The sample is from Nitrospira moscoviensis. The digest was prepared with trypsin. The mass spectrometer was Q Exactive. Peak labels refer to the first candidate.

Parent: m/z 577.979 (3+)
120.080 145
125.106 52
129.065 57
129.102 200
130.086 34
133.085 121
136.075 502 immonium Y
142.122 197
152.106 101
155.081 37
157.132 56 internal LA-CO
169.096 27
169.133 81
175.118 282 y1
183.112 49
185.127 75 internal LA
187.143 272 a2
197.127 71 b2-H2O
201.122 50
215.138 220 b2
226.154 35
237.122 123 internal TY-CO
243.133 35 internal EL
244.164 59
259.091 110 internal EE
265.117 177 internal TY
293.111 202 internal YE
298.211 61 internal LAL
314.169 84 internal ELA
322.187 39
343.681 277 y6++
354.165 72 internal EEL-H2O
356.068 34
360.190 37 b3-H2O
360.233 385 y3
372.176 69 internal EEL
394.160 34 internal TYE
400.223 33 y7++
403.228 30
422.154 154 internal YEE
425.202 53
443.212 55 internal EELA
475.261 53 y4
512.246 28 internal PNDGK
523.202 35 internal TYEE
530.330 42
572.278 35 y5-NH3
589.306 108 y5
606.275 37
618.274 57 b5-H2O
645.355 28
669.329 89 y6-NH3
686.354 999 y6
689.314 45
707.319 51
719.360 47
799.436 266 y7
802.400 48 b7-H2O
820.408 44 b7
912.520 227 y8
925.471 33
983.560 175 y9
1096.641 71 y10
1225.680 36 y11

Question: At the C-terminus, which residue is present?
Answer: Arginine [R].

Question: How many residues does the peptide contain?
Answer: It contains 15 residues.

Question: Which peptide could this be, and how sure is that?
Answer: LTYEELALLPNDGKR (very high)